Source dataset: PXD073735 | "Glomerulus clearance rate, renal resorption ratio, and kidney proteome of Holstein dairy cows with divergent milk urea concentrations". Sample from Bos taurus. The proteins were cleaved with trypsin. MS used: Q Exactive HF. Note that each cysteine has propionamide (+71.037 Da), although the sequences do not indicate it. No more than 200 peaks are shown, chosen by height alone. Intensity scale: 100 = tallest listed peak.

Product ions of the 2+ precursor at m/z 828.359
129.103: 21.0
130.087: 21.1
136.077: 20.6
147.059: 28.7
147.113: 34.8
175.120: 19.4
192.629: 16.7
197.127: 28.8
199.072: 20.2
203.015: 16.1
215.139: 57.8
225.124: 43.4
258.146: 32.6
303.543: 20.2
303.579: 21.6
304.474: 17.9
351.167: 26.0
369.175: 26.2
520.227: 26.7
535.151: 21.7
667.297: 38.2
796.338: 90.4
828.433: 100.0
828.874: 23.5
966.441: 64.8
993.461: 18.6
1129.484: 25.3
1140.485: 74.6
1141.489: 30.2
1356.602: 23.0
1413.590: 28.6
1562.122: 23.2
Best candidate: ELGSECGIEFDEEK, high
Elemental formula: C69H106N16O29S
Bond coverage: 7 of 13
Peak labels:
  147.113 y1
  520.227 y4
  667.297 y5
  796.338 y6
  966.441 y8
  1140.485 y9
  1413.590 y12
  129.103 y1-H2O
  130.087 y1-NH3
  258.146 y2-H2O
  225.124 b2-H2O
  369.175 b4-H2O
  215.139 a2
  1141.489 y9 iso1